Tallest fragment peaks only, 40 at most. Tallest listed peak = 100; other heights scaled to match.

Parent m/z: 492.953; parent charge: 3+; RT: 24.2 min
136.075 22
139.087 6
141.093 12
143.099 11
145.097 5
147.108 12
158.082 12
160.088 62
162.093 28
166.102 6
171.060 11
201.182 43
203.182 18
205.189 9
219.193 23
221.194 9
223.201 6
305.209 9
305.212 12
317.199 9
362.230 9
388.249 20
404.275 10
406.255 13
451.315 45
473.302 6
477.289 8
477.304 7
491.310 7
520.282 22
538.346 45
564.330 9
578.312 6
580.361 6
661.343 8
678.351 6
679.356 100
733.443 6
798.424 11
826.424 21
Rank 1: (+304.21)-TASDFISK(+304.21) (99%)
Modified residues: an iTRAQ 8-plex tag on the N-terminus and an iTRAQ 8-plex tag on K8
Theoretical neutral mass: 1475.8445 Da
Matched intensity: 39%
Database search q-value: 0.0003
Neutral mass: 1475.837 Da
Ion assignments:
| m/z | ion |
|---|---|
| 679.356 | b4 |
| 538.346 | y2 |
| 451.315 | y1 |
| 826.424 | b5 |
| 406.255 | b1 |
| 305.212 | cleaved tag |
| 798.424 | a5 |
| 564.330 | b3 |
| 661.343 | b4-H2O |
| 477.304 | b2 |

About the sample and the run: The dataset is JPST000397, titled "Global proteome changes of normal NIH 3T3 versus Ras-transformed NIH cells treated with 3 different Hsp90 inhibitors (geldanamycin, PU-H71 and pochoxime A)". The sample was taken from Mus musculus. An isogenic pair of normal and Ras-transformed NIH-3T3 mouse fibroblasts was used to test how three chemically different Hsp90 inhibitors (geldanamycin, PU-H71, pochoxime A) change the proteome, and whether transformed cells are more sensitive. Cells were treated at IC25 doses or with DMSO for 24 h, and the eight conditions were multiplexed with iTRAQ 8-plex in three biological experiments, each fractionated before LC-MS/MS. Sample details: material: cultured fibroblast cells; time: 24 h treatment; medium: DMEM with 10% fetal bovine serum; mixed in run: normal NIH-3T3 and Ras-transformed NIH-3T3 cells treated with vehicle (DMSO), geldanamycin, PU-H71 or pochoxime A. The proteins had been digested by trypsin. Instrument of acquisition: TripleTOF 5600.